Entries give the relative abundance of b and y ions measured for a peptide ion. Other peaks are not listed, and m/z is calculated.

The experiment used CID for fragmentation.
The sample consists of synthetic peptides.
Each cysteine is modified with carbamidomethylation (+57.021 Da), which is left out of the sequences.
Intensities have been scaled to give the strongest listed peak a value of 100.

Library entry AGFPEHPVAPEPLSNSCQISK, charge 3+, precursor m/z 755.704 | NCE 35
234.14 4 y2
276.13 3 b3
318.16 1 y5 2+
320.15 1 b6 2+
347.23 3 y3
361.68 1 y6 2+
373.19 1 b4
418.70 1 y7 2+
453.73 2 b9 2+
462.22 3 y8 2+
475.29 2 y4
502.23 4 b5
502.25 4 b10 2+
518.76 1 y9 2+
567.28 100 y10 2+
615.30 10 b12 2+
635.32 7 y5
639.29 3 b6
671.84 25 b13 2+
680.33 39 y12 2+
715.36 27 b14 2+
715.85 27 y13 2+
722.35 11 y6
736.34 2 b7
765.39 1 y14 2+
772.38 6 b15 2+
813.91 3 y15 2+
815.90 7 b16 2+
835.41 7 b8
836.39 15 y7
882.44 2 y16 2+
895.91 4 b17 2+
906.45 31 b9
923.43 23 y8
959.94 7 b18 2+
995.49 32 y18 2+
1003.50 2 b10
1016.48 32 b19 2+
1036.51 4 y9
1060.00 15 b20 2+
1069.02 1 y19 2+
1097.53 1 y20 2+
1132.54 45 b11
1133.56 37 y10
1262.60 1 y11
1342.68 3 b13
1359.66 1 y12
1429.71 1 b14

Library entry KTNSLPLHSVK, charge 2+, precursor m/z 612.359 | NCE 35
230.15 4 b2
246.18 5 y2
292.18 1 y5 2+
321.18 1 b6 2+
333.21 17 y3
340.71 1 y6 2+
344.19 2 b3
397.25 1 y7 2+
431.22 2 b4
440.77 2 y8 2+
446.26 11 b8 2+
470.27 11 y4
489.77 21 b9 2+
497.79 6 y9 2+
539.31 42 b10 2+
544.31 30 b5
548.31 79 y10 2+
583.36 7 y5
641.36 2 b6
680.41 100 y6
754.45 13 b7
793.49 15 y7
880.53 18 y8
891.50 21 b8
978.54 9 b9
994.57 31 y9
1077.61 21 b10
1095.62 45 y10

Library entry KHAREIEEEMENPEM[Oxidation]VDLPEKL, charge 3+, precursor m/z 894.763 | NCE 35
260.20 1 y2
266.16 1 b2
337.20 1 b3
368.22 1 b6 2+
389.24 1 y3
407.24 1 y7 2+
432.74 2 b7 2+
486.29 30 y4
493.30 1 b4
497.26 2 b8 2+
545.28 1 y9 2+
561.78 8 b9 2+
593.80 6 y10 2+
599.38 18 y5
622.34 1 b5
627.30 4 b10 2+
691.82 9 b11 2+
714.40 10 y6
715.35 4 y12 2+
735.43 6 b6
748.84 19 b12 2+
780.87 5 y13 2+
797.37 3 b13 2+
813.47 13 y7
845.39 11 y14 2+
864.47 9 b7
909.91 1 y15 2+
935.41 12 b15 2+
960.51 3 y8
974.43 1 y16 2+
984.94 9 b16 2+
993.51 3 b8
1030.97 2 y17 2+
1042.46 25 b17 2+
1089.55 7 y9
1099.00 100 b18 2+
1122.55 4 b9
1147.53 5 b19 2+
1173.55 2 y19 2+
1186.60 11 y10
1209.06 3 y20 2+
1212.05 23 b20 2+
1253.59 3 b10
1276.09 2 b21 2+
1277.59 14 y21 2+
1300.65 6 y11
1382.64 1 b11
1429.69 1 y12
1496.68 3 b12
1560.73 1 y13
1689.77 1 y14
1818.81 1 y15

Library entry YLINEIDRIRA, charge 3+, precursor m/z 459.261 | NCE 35
180.12 1 y3 2+
246.16 1 y2
258.17 2 y4 2+
277.15 41 b2
315.69 1 y5 2+
359.24 1 y3
372.23 5 y6 2+
390.24 4 b3
436.75 5 y7 2+
493.77 61 y8 2+
504.28 1 b4
509.27 1 b8 2+
515.34 3 y4
550.31 100 y9 2+
606.86 58 y10 2+
630.37 1 y5
633.32 1 b5
643.86 1 b10 2+
743.45 1 y6
746.41 1 b6
861.44 1 b7
872.49 1 y7
986.54 1 y8
1017.54 1 b8
1099.62 1 y9
1130.62 1 b9

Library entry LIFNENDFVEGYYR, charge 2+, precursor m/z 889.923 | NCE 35
338.18 22 y2
374.24 4 b3
467.23 1 y7 2+
488.29 3 b4
501.25 8 y3
558.27 58 y4
617.33 10 b5
646.28 1 y10 2+
687.31 71 y5
703.30 5 y11 2+
731.37 4 b6
776.84 100 y12 2+
786.38 32 y6
833.38 5 y13 2+
846.40 11 b7
933.45 23 y7
993.47 6 b8
1048.47 16 y8
1092.54 16 b9
1162.52 31 y9
1221.58 17 b10
1278.60 4 b11
1291.56 14 y10
1405.60 19 y11
1441.66 13 b12
1552.67 13 y12
1604.73 5 b13
1665.75 1 y13

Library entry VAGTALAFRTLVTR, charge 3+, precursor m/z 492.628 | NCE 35
171.11 6 b2
175.12 1 y1
228.13 2 b3
244.66 1 y4 2+
276.17 1 y2
295.19 1 y5 2+
329.18 2 b4
373.24 1 y6 2+
375.24 2 y3
400.22 1 b5
444.26 3 b9 2+
446.77 2 y7 2+
482.29 5 y8 2+
488.32 1 y4
513.30 1 b6
538.83 7 y9 2+
551.32 14 b11 2+
574.35 9 y10 2+
584.34 1 b7
589.37 2 y5
600.86 1 b12 2+
624.87 4 y11 2+
653.39 100 y12 2+
688.90 26 y13 2+
731.41 1 b8
745.47 1 y6
887.51 1 b9
988.56 1 b10
1147.69 1 y10
1200.71 1 b12

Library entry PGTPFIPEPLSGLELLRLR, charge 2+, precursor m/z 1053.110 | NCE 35
353.18 1 b4
444.30 3 y3
500.25 12 b5
528.83 1 y9 2+
557.39 3 y4
585.37 19 y10 2+
613.33 21 b6
633.90 15 y11 2+
670.47 24 y5
698.42 2 y12 2+
710.39 3 b7
746.95 28 y13 2+
799.51 3 y6
803.49 11 y14 2+
839.43 14 b8
877.02 2 y15 2+
909.51 5 b17 2+
912.60 3 y7
936.48 6 b9
969.62 12 y8
976.07 23 y17 2+
1004.58 17 y18 2+
1056.65 2 y9
1136.60 2 b11
1169.74 2 y10
1193.62 1 b12
1266.79 100 y11
1306.70 1 b13
1395.83 3 y12
1435.75 7 b14
1492.88 90 y13
1548.83 1 b15
1605.97 4 y14
1661.91 1 b16
1753.04 1 y15
1818.02 3 b17
1850.09 1 y16
1931.10 9 b18
1951.14 3 y17

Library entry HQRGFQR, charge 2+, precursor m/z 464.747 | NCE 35
175.12 61 y1
240.13 1 b4 2+
254.14 1 y4 2+
266.12 24 b2
303.18 8 y2
313.66 10 b5 2+
332.19 15 y5 2+
377.69 46 b6 2+
396.22 48 y6 2+
422.23 29 b3
450.25 19 y3
479.25 4 b4
507.27 77 y4
626.32 17 b5
663.37 11 y5
754.37 100 b6
791.43 2 y6

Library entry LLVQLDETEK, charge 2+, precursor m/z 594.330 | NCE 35
227.18 38 b2
276.16 2 y2
326.24 14 b3
377.20 7 y3
431.71 2 y7 2+
454.30 12 b4
481.25 62 y8 2+
506.25 8 y4
537.79 6 y9 2+
567.39 19 b5
621.27 38 y5
682.41 7 b6
734.36 45 y6
811.46 5 b7
862.42 73 y7
912.50 2 b8
961.48 100 y8
1041.55 5 b9
1074.57 4 y9

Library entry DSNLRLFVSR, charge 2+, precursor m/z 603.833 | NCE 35
175.12 1 y1
203.07 1 b2
262.15 2 y2
311.19 1 y5 2+
317.11 1 b3
350.19 1 b6 2+
361.22 2 y3
389.24 1 y6 2+
423.73 1 b7 2+
430.19 1 b4
445.78 2 y7 2+
473.26 1 b8 2+
502.80 2 y8 2+
508.29 5 y4
516.78 1 b9 2+
546.32 100 y9 2+
586.29 5 b5
621.37 9 y5
699.38 1 b6
777.47 1 y6
846.45 3 b7
890.56 1 y7
945.52 5 b8
1004.60 1 y8
1032.55 4 b9

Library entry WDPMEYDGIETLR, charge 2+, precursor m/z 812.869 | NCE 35
288.20 1 y2
302.11 2 b2
389.25 2 y3
399.17 1 b3
402.22 1 y7 2+
518.29 7 y4
530.21 1 b4
548.27 1 y9 2+
613.79 1 y10 2+
631.38 2 y5
659.25 7 b5
662.32 100 y11 2+
688.40 10 y6
719.83 4 y12 2+
803.43 15 y7
822.31 2 b6
937.34 4 b7
966.49 14 y8
994.36 1 b8
1095.53 9 y9
1107.45 4 b9
1226.57 3 y10
1236.49 2 b10
1323.62 12 y11
1337.54 1 b11
1438.65 1 y12
1450.62 1 b12